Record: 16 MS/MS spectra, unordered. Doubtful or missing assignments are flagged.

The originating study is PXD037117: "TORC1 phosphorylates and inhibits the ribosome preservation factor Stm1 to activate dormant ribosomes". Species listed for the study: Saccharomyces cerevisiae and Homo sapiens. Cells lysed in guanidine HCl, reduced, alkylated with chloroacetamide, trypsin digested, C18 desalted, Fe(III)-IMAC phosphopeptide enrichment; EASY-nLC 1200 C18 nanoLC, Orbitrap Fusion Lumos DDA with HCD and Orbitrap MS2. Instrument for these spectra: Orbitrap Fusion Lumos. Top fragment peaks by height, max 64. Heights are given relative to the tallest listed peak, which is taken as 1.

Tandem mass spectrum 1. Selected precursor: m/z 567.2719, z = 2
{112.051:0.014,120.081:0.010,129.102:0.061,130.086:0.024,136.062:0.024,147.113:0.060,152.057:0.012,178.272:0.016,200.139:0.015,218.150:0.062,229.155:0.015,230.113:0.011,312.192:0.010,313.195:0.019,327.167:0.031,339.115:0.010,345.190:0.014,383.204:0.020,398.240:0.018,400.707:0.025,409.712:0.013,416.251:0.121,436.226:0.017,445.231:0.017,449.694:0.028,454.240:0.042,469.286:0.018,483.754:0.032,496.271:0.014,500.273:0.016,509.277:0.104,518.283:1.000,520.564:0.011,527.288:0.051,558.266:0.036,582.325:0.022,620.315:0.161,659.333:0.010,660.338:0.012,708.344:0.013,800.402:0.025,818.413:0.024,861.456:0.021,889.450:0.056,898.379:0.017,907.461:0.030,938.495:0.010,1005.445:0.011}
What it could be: no reliable match

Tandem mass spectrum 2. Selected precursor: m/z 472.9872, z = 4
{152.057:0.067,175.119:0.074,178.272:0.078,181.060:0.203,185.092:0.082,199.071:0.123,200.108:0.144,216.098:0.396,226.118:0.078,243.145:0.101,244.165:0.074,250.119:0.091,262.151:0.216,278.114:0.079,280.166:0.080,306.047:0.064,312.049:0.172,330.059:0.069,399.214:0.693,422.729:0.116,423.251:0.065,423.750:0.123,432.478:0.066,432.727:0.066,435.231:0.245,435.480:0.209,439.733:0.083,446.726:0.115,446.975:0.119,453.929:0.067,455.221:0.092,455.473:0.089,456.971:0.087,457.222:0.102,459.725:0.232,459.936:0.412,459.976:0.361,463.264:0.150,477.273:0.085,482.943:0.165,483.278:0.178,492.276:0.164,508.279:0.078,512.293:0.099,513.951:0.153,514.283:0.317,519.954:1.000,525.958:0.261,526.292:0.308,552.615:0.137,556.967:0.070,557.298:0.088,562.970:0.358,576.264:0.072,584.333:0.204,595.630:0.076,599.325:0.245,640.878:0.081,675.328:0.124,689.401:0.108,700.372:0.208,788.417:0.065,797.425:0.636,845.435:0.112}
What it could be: {"SQES[+79.9663]PLNKKPTSLHSR": 0.99}
Formula: C76H130N25O29P
Cleavages seen: 12 of 15
Interpreted peaks: 797.425: y7, 459.936: y12+++, 216.098: b2, 599.325: y5, 262.151: y2, 700.372: y6, 584.333: y10++, 463.264: y8++, 200.108: y3++, 199.071: b2-NH3, 689.401: y12++, 512.293: y4, 640.878: y11++, 175.119: y1

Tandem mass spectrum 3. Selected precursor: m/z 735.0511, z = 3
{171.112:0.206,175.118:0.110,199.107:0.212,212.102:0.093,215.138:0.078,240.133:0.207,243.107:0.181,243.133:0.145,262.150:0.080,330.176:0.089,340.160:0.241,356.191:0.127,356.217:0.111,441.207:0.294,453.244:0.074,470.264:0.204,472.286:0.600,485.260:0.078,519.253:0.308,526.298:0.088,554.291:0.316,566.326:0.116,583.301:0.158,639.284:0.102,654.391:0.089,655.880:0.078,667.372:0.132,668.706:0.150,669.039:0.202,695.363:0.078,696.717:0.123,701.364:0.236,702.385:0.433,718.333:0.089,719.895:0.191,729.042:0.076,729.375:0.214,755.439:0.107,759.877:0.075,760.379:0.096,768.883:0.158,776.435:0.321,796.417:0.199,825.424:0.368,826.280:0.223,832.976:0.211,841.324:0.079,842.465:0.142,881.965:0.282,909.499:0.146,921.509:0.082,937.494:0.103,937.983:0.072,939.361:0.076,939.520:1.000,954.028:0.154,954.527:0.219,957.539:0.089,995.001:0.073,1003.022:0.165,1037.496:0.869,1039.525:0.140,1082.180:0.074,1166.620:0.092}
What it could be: {"TPNQIIELEKPSTLS[+79.9663]PLSR": 0.99}
Formula: C93H160N25O34P
Cleavages seen: 13 of 18
Interpreted peaks: 939.520: y9-H3PO4, 1037.496: y9, 472.286: y4, 702.385: precursor-H3PO4+++, 825.424: y14++, 776.435: y14-H3PO4++, 554.291: b5, 519.253: y9++, 441.207: b4, 881.965: y15++, 340.160: int PNQ, 701.364: y18+++, 954.527: y17-H3PO4++ 13C, 729.375: precursor-NH3+++, 199.107: b2, 832.976: y15-H3PO4++, 171.112: a2, 470.264: y9-H3PO4++, 796.417: b7, 719.895: y13-H3PO4++, 243.107: int NQ, 1003.022: y17++, 768.883: y13++, 583.301: y10++, 954.028: y17-H3PO4++, 909.499: b8, 243.133: int IE, 842.465: y8-H3PO4, 667.372: b6, 356.191: int NQI, 566.326: int PNQII, 356.217: int IIE, 175.118: y1, 755.439: y7-H3PO4, 639.284: y5, 760.379: y13-H2O++ 13C, 212.102: int PN, 654.391: y6-H3PO4, 526.298: a5, 262.150: y2, 215.138: int TL, 485.260: int IELE, 695.363: y12-H2O++, 729.042: precursor-H2O+++, 759.877: y13-H2O++, 453.244: int PNQI

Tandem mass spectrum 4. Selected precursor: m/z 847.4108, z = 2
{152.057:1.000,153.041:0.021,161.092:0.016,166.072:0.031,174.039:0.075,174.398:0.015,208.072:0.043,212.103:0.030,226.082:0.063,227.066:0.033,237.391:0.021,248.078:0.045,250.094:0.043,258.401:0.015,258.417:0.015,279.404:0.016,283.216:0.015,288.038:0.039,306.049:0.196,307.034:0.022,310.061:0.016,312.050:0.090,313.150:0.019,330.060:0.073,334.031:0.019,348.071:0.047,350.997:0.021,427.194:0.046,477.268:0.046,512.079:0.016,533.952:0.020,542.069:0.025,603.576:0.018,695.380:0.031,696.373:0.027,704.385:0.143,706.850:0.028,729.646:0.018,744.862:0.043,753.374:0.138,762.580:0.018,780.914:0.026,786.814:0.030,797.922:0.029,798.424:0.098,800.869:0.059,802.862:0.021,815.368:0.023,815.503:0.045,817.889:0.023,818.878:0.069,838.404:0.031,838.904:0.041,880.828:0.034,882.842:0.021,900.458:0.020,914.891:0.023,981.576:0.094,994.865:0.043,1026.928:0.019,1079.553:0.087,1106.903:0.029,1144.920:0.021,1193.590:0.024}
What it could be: unknown

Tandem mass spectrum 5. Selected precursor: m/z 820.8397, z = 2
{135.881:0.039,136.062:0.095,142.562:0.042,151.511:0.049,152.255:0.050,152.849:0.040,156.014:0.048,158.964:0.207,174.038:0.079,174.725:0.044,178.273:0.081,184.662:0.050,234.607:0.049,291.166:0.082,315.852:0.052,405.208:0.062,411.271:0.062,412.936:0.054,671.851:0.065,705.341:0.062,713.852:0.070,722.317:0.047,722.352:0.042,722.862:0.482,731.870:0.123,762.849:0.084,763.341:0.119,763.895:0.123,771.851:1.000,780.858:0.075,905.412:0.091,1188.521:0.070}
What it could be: unidentified

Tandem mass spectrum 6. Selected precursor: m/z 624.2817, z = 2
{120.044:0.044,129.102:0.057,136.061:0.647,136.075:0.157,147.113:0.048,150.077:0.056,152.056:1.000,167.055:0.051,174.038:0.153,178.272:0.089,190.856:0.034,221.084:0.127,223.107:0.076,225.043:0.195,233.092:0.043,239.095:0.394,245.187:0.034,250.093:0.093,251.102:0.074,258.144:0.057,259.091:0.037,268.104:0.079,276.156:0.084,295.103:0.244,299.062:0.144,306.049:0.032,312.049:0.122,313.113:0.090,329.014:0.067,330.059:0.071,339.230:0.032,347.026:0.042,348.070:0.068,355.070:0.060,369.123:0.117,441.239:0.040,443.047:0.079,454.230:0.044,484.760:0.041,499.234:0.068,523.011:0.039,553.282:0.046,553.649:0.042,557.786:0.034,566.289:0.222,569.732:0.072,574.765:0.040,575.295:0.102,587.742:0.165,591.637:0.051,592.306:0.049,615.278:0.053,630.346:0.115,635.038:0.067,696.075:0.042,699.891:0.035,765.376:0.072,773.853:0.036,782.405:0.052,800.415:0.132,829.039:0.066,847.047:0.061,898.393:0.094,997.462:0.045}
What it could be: {"YSVTS[+79.9663]PKEEK": 0.80, "YSVT[+79.9663]SPKEEK": 0.15}
Same sequence; the site is what is uncertain.
Interpreted peaks (first sequence): 136.075: Imm-Y, 800.415: y7-H3PO4, 630.346: y5, 575.295: precursor-H3PO4++, 898.393: y7, 276.156: y2, 223.107: a2, 251.102: b2, 499.234: y8++, 129.102: y1-H2O, 258.144: y2-H2O, 615.278: precursor-H2O++, 147.113: y1, 997.462: y8, 233.092: b2-H2O

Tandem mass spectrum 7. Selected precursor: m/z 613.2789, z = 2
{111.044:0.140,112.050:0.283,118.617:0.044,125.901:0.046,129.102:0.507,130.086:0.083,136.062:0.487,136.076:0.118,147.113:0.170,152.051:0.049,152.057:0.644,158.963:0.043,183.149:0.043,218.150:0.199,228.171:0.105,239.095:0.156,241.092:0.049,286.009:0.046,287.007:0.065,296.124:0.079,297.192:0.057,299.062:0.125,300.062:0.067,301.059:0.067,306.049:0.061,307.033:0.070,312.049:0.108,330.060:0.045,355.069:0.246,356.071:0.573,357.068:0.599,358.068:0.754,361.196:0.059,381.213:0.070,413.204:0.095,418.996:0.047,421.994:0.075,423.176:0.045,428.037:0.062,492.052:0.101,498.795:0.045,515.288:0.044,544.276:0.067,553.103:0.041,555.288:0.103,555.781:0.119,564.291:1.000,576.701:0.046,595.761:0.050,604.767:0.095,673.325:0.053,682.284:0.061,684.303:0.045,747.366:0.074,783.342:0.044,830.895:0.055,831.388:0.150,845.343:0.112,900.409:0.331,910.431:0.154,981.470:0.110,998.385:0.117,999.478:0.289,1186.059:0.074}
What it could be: {"KVS[+79.9663]SAEYYAK": 0.95}
Formula: C52H81N12O20P
Cleavages seen: 7 of 9
Interpreted peaks: 564.291: precursor-H3PO4++, 129.102: y1-H2O, 900.409: y8-H3PO4, 999.478: y9-H3PO4, 218.150: y2, 147.113: y1, 910.431: b8-H3PO4, 831.388: y7, 136.076: Imm-Y, 998.385: y8, 845.343: b7, 981.470: b9-H3PO4, 228.171: b2, 604.767: precursor-NH3++, 130.086: y1-NH3, 747.366: b7-H3PO4, 381.213: y3, 544.276: y4, 682.284: b6, 297.192: b3-H3PO4, 673.325: y5, 423.176: b7++

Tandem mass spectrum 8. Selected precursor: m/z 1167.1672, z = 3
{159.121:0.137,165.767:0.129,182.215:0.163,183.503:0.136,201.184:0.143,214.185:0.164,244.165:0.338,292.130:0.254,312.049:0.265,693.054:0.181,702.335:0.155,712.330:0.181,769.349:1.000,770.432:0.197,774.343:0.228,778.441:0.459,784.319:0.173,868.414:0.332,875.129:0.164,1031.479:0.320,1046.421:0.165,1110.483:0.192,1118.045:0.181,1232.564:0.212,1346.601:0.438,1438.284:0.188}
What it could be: no peptide assigned

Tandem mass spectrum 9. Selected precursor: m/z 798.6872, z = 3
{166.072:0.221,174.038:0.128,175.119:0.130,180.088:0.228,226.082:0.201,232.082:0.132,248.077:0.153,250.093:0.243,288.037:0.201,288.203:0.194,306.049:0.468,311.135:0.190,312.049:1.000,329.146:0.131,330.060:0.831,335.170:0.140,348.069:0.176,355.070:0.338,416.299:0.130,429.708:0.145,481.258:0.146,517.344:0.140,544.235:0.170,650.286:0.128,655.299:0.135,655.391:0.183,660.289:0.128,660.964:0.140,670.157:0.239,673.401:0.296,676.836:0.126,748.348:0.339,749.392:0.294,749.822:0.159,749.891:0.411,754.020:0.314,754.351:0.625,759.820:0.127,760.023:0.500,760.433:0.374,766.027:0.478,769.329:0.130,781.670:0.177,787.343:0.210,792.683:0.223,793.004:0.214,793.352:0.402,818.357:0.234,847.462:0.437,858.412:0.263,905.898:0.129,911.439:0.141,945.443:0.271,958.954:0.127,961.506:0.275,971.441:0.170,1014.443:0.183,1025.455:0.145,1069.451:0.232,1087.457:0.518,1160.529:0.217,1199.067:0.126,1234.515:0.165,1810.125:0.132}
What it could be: {"EAQQEKEDEFTNSSSS[+79.9663]TKIR": 0.60, "EAQQEKEDEFTNSSS[+79.9663]STKIR": 0.35}
Same sequence; the site is what is uncertain.
Interpreted peaks (first sequence): 754.351: y6-NH3, 1087.457: b9, 766.027: precursor-H3PO4+++, 847.462: y8-H3PO4, 760.433: y7-H3PO4, 673.401: y6-H3PO4, 961.506: y9-H3PO4, 945.443: y8, 858.412: y7, 1069.451: b9-H2O, 792.683: precursor-H2O+++, 1160.529: y10, 793.004: precursor-NH3+++, 288.203: y2, 311.135: b3-H2O, 544.235: b9++, 1234.515: b10, 481.258: y9-H3PO4++, 429.708: y7++, 517.344: y4, 329.146: b3, 175.119: y1, 416.299: y3, 759.820: b13-H2O++

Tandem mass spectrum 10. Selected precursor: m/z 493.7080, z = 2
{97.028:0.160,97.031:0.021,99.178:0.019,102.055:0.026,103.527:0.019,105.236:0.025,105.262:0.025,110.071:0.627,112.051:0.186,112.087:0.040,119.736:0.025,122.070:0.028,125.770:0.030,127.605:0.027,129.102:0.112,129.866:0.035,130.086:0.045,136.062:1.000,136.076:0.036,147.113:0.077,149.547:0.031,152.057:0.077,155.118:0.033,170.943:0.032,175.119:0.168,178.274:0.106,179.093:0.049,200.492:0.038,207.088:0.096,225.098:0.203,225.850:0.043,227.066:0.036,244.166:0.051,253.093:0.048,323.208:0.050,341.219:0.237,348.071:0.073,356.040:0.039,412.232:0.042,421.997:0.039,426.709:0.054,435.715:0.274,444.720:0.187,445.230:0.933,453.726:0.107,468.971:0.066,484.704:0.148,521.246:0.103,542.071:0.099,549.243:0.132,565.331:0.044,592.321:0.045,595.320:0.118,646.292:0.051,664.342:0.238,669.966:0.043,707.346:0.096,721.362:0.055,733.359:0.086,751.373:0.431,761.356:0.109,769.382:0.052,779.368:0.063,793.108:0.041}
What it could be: {"HSS[+79.9663]TFTAR": 0.95}
Formula: C38H60N13O16P
Cleavages seen: 3 of 7
Interpreted peaks: 110.071: Imm-H, 751.373: y7-H3PO4, 664.342: y6-H3PO4, 225.098: b2, 444.720: precursor-H3PO4++, 175.119: y1, 484.704: precursor-H2O++, 595.320: y5, 207.088: b2-H2O, 112.087: Imm-R-NH3

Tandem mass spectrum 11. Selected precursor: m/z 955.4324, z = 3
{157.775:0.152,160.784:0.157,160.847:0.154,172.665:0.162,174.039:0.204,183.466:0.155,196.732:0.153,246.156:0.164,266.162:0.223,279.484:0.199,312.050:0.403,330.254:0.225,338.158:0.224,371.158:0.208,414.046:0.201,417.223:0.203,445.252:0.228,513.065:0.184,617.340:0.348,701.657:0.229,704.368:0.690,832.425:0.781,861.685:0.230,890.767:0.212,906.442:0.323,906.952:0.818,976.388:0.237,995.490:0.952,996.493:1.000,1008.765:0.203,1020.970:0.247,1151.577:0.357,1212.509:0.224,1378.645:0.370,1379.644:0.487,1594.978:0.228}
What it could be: unknown

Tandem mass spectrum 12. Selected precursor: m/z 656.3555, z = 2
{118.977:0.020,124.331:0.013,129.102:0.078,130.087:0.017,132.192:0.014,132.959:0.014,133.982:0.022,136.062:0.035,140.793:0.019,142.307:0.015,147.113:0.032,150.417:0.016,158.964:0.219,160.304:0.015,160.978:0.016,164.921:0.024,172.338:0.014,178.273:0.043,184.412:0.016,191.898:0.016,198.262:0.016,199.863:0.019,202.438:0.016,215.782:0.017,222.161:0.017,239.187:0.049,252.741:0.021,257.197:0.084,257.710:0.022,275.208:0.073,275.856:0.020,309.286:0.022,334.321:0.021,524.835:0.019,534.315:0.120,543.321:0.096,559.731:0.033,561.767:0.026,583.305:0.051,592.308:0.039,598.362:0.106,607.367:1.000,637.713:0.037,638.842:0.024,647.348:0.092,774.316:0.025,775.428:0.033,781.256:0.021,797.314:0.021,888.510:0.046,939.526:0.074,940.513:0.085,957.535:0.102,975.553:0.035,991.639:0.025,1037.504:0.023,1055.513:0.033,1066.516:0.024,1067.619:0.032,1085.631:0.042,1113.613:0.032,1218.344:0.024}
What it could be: unidentified

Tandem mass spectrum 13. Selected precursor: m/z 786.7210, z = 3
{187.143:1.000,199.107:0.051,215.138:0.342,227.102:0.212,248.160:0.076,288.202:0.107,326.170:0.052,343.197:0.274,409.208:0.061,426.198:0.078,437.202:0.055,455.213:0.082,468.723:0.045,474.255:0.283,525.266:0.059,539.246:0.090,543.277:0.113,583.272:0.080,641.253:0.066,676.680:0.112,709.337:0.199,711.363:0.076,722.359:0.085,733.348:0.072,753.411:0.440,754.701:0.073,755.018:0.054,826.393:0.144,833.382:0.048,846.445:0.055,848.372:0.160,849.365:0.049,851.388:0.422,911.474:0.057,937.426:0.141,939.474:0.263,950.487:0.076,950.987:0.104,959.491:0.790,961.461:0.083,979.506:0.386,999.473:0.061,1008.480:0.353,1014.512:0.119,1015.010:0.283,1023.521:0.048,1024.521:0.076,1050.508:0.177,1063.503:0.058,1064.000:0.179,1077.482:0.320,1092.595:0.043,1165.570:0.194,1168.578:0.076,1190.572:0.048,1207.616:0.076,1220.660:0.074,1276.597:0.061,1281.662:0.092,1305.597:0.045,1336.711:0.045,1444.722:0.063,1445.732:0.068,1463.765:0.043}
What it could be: {"TIQPEVEQKDLPEPIS[+79.9663]PETK": 0.99}
Formula: C100H165N24O39P
Cleavages seen: 9 of 19
Interpreted peaks: 187.143: a2, 959.491: y17-H3PO4++, 753.411: y7-H3PO4, 851.388: y7, 979.506: y9-H3PO4, 1008.480: y17++, 215.138: b2, 1077.482: y9, 474.255: y4, 343.197: b3, 227.102: int PE, 1064.000: y18-NH3++, 543.277: y5-H3PO4, 1281.662: b11, 539.246: y9++, 455.213: int PEVE, 583.272: int PEVEQ, 426.198: y7++, 711.363: int PEVEQK, 248.160: y2, 1207.616: y11-H3PO4, 1168.578: b10, 641.253: y5, 999.473: y17-H2O++, 1063.503: y18-H2O++, 846.445: y15-H3PO4++, 326.170: b3-NH3, 199.107: int PE-CO, 1190.572: y10, 833.382: y7-H2O, 1023.521: y18-H3PO4++, 1305.597: y11, 1092.595: y10-H3PO4, 1463.765: y13-H3PO4

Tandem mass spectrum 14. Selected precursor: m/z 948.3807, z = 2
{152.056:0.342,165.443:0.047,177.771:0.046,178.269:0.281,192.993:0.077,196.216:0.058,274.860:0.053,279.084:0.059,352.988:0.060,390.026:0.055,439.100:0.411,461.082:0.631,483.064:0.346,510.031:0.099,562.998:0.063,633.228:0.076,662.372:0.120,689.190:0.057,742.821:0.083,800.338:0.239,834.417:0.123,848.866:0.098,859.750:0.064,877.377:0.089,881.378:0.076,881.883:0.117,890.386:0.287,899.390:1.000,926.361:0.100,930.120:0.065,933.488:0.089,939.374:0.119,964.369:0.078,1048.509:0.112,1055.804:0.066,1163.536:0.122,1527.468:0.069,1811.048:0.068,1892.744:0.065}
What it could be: no confident match

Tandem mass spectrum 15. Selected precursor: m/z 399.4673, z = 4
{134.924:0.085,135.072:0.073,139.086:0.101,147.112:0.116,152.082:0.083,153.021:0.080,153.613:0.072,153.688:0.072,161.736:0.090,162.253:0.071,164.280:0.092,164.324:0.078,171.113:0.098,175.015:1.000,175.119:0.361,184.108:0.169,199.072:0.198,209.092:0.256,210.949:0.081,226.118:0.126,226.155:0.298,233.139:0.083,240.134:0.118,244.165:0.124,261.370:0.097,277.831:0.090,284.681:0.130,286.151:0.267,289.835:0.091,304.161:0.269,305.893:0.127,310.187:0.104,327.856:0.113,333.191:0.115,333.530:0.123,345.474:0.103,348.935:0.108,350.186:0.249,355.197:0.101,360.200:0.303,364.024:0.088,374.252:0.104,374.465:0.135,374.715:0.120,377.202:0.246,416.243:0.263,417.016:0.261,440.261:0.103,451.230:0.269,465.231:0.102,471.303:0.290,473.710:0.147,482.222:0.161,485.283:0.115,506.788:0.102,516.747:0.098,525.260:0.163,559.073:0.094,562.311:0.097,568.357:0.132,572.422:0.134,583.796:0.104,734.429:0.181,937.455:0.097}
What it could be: no reliable match

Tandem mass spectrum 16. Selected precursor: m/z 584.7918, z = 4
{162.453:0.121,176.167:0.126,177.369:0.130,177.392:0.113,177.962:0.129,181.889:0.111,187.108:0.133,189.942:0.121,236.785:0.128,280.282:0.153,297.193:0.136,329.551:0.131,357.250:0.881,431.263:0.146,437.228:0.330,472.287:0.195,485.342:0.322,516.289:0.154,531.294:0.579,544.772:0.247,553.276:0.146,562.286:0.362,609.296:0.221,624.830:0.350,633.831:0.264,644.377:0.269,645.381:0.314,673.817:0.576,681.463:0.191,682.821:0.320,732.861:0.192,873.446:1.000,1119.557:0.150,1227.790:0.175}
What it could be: no confident match